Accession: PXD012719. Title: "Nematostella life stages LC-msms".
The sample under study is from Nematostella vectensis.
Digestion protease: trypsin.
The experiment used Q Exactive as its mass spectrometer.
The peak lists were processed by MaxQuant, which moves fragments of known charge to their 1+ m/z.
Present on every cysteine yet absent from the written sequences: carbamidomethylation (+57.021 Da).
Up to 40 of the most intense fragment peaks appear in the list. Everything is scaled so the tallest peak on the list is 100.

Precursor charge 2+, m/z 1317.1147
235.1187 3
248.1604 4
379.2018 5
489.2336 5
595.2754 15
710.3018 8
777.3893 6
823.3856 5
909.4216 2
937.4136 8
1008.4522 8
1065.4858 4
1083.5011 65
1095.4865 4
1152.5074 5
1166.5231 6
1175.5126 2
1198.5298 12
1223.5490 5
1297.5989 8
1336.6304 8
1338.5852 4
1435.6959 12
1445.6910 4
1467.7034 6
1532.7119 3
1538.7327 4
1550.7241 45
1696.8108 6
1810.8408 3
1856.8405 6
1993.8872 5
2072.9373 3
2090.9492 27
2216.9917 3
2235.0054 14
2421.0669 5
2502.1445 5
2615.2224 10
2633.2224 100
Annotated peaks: y2 248.1604, y3 379.2018, y5 595.2754, y6 710.3018, y7 823.3856, y9 1083.5011, y10 1198.5298, y11 1297.5989, y13 1467.7034, y14 1538.7327, y16 1696.8108, y17 1856.8405, y18 1993.8872, y19 2090.9492, y21 2235.0054, y22++ 1175.5126, y23 2421.0669, b8 777.3893, b9 937.4136, b11 1095.4865, b12 1166.5231, b13 1223.5490, b14 1336.6304, b15 1435.6959, b16 1550.7241, b18 1810.8408, y9-H2O 1065.4858, y19-H2O 2072.9373, y21-H2O 2216.9917, y24-H2O 2502.1445, b16-H2O 1532.7119, a9 909.4216, parent 2633.2224, internal PH 235.1187, internal DPYL 489.2336
ID: LVADGSPHCGTAGIVDPYLDSEMTK - 99%
Modified residues: only the fixed ones
Molecular formula: C112H177N29O40S2
Calculated monoisotopic mass: 2632.2149 Da
Precursor error: -0.0 ppm
Explained intensity: 93%
Backbone bonds with an ion: 18 of 24
Observed mass: 2632.215 Da
Residues whose order the peaks leave open: L1-V2, G5-S6, G10-T11, P17-Y18, S21-E22, T24-K25